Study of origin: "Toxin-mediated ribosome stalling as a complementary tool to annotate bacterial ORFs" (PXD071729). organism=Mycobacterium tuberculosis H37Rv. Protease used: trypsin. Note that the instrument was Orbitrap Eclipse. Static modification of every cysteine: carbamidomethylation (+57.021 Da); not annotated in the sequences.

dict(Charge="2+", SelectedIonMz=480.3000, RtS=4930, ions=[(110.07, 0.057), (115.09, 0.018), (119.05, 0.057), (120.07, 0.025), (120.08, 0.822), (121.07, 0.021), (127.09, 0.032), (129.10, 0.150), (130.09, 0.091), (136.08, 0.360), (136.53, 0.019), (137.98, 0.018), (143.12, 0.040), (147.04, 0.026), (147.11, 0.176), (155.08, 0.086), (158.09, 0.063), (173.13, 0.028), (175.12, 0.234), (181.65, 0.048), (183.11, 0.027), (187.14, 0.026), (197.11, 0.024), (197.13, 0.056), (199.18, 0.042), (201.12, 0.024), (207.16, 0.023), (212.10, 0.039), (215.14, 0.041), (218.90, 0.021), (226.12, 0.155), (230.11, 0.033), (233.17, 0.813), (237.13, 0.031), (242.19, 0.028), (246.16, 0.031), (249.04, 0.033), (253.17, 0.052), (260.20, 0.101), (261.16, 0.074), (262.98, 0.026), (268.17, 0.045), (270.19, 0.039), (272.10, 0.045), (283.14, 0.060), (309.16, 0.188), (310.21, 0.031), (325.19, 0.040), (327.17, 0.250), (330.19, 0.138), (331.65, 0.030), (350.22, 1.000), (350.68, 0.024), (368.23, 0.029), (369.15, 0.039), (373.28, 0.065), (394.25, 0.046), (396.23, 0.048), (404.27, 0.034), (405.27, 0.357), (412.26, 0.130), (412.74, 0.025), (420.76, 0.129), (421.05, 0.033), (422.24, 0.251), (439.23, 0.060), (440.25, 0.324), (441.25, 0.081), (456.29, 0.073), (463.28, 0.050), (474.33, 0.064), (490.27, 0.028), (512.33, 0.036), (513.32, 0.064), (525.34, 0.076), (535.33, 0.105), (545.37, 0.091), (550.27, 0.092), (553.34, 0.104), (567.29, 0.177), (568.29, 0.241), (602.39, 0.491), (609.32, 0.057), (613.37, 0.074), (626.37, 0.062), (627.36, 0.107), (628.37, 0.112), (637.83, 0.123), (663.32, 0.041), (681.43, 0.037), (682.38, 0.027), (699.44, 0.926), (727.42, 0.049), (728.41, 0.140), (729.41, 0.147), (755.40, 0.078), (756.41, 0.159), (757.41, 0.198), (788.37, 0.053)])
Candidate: FLPGATILK
Estimated probability: 99%
Modifications: none
Molecular formula: C47H78N10O11
Precursor error: +0.3 ppm
Intensity explained: 52%
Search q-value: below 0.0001
Source protein: Conserved protein (Rv1637c, O06154)
Organism: Mycobacterium tuberculosis
Order taken from the database: F1-L2
Peak annotations:
mz,ion
120.08,imm(F)
127.09,internal PG-CO
129.10,y1-H2O+
130.09,y1-NH3+
147.11,y1+
155.08,internal PG
187.14,internal TI-CO
197.13,internal TI-H2O
212.10,internal GAT-H2O
215.14,internal TI
226.12,internal PGA
230.11,internal GAT
233.17,a2+
242.19,y2-H2O+
260.20,y2+
261.16,b2+
268.17,internal LPG
327.17,internal PGAT
350.22,y7++
373.28,y3+
440.25,internal PGATI
474.33,y4+
545.37,y5+
553.34,internal PGATIL
602.39,y6+
681.43,y7-H2O+
699.44,y7+